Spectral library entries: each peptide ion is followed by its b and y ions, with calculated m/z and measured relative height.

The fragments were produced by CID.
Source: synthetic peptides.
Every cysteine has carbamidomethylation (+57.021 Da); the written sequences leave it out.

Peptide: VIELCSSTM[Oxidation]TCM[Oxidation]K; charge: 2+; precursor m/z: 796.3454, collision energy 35
294.15,6% [y2] | 342.20,24% [b3] | 402.16,1% [y6(2+)] | 454.18,22% [y3] | 455.29,28% [b4] |
489.19,1% [y8(2+)] | 555.23,68% [y4] | 569.21,12% [y9(2+)] | 615.32,25% [b5] | 625.75,31% [y10(2+)] |
690.27,61% [y11(2+)] | 702.26,50% [y5] | 702.35,50% [b6] | 746.81,10% [y12(2+)] | 803.31,22% [y6] |
890.34,58% [y7] | 890.43,58% [b8] | 977.37,100% [y8] | 1037.46,27% [b9] | 1137.40,89% [y9] |
1138.51,65% [b10] | 1250.49,35% [y10] | 1298.54,5% [b11] | 1379.53,16% [y11] | 1445.58,12% [b12]

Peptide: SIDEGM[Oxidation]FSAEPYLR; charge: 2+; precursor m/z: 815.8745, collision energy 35
288.20,1% [y2] | 316.15,3% [b3] | 418.22,1% [y7(2+)] | 445.19,2% [b4] | 451.27,2% [y3] |
502.21,1% [b5] | 548.32,100% [y4] | 565.27,1% [y9(2+)] | 593.78,2% [y10(2+)] | 649.25,5% [b6] |
658.30,2% [y11(2+)] | 677.36,31% [y5] | 715.82,28% [y12(2+)] | 748.40,18% [y6] | 772.36,1% [y13(2+)] |
796.32,7% [b7] | 835.43,31% [y7] | 883.35,9% [b8] | 954.39,7% [b9] | 982.50,26% [y8] |
1083.43,33% [b10] | 1129.53,5% [y9] | 1180.48,1% [b11] | 1186.56,15% [y10] | 1315.60,3% [y11] |
1343.55,2% [b12] | 1430.63,4% [y12] | 1456.63,6% [b13]

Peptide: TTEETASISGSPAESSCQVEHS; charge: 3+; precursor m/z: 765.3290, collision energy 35
236.11,2% [y4(2+)] | 243.11,9% [y2] | 300.14,2% [y5(2+)] | 332.15,7% [b3] | 372.15,9% [y3] |
380.16,2% [y6(2+)] | 423.67,4% [y7(2+)] | 461.19,17% [b4] | 467.19,16% [y8(2+)] | 471.22,12% [y4] |
531.71,8% [y9(2+)] | 562.24,12% [b5] | 567.23,6% [y10(2+)] | 599.28,19% [y5] | 615.76,35% [y11(2+)] |
633.27,27% [b6] | 659.27,12% [y12(2+)] | 720.30,24% [b7] | 731.30,56% [y14(2+)] | 759.31,17% [y6] |
787.84,10% [y15(2+)] | 833.39,27% [b8] | 846.34,18% [y7] | 920.42,13% [b9] | 933.37,30% [y8] |
1046.44,100% [y20(2+)] | 1062.42,16% [y9] | 1064.47,5% [b11] | 1096.97,4% [y21(2+)] | 1133.45,7% [y10] |
1161.53,5% [b12] | 1230.51,1% [y11] | 1374.56,5% [y13] | 1833.79,2% [y18]

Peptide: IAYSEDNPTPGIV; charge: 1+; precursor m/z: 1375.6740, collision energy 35
385.24,2% [y4] | 435.22,1% [b4] | 486.29,1% [y5] | 564.27,1% [b5] | 583.34,21% [y6] |
679.29,5% [b6] | 697.39,8% [y7] | 793.34,16% [b7] | 812.41,2% [y8] | 890.39,4% [b8] |
941.46,2% [y9] | 991.44,67% [b9] | 1028.49,8% [y10] | 1088.49,2% [b10] | 1145.51,11% [b11] |
1191.55,10% [y11] | 1258.59,100% [b12] | 1262.59,1% [y12]

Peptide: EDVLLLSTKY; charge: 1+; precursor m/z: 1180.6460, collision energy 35
344.15,5% [b3] | 411.22,25% [y3] | 457.23,20% [b4] | 498.26,57% [y4] | 570.31,75% [b5] |
611.34,53% [y5] | 683.40,98% [b6] | 724.42,42% [y6] | 770.43,25% [b7] | 837.51,20% [y7] |
871.48,26% [b8] | 936.58,92% [y8] | 999.57,100% [b9] | 1051.60,12% [y9]

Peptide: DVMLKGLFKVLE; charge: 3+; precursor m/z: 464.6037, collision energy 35
148.06,7% [y1] | 215.10,17% [b2] | 261.14,3% [y2] | 294.16,1% [b5(2+)] | 318.19,4% [y5(2+)] |
346.14,3% [b3] | 360.21,1% [y3] | 379.22,4% [b7(2+)] | 403.24,3% [y7(2+)] | 452.75,7% [b8(2+)] |
459.23,2% [b4] | 488.31,2% [y4] | 523.83,17% [y9(2+)] | 566.33,2% [b10(2+)] | 587.32,3% [b5] |
589.35,100% [y10(2+)] | 622.88,9% [b11(2+)] | 635.38,6% [y5] | 644.34,2% [b6] | 748.46,1% [y6] |
757.43,1% [b7] | 805.48,1% [y7] | 904.50,1% [b8]

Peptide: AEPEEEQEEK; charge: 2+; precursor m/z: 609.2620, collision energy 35
201.09,2% [b2] | 276.16,1% [y2] | 298.14,1% [b3] | 405.20,1% [y3] | 427.18,1% [b4] |
509.22,100% [y8(2+)] | 533.26,1% [y4] | 556.22,1% [b5] | 573.74,1% [y9(2+)] | 662.30,1% [y5] |
685.27,1% [b6] | 791.34,1% [y6] | 813.33,1% [b7] | 920.38,1% [y7] | 942.37,1% [b8] |
1017.44,10% [y8] | 1071.41,1% [b9]

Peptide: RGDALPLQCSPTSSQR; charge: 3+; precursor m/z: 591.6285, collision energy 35
175.12,1% [y1] | 239.12,1% [y4(2+)] | 257.14,1% [b5(2+)] | 303.18,4% [y2] | 305.67,26% [b6(2+)] |
329.16,6% [b3] | 338.17,27% [y6(2+)] | 362.21,15% [b7(2+)] | 381.69,18% [y7(2+)] | 390.21,11% [y3] |
400.19,2% [b4] | 426.24,49% [b8(2+)] | 461.71,33% [y8(2+)] | 477.24,15% [y4] | 506.26,84% [b9(2+)] |
513.28,88% [b5] | 525.74,34% [y9(2+)] | 549.77,91% [b10(2+)] | 578.29,9% [y5] | 582.28,14% [y10(2+)] |
610.33,1% [b6] | 630.80,50% [y11(2+)] | 648.82,19% [b12(2+)] | 675.34,100% [y6] | 687.35,2% [y12(2+)] |
692.34,11% [b13(2+)] | 723.41,30% [b7] | 735.85,4% [b14(2+)] | 762.37,54% [y7] | 780.38,1% [y14(2+)] |
799.88,16% [b15(2+)] | 808.89,1% [y15(2+)] | 851.47,27% [b8] | 922.40,57% [y8] | 1011.50,10% [b9] |
1050.46,5% [y9] | 1098.54,13% [b10] | 1163.55,1% [y10] | 1195.59,1% [b11] | 1260.60,1% [y11]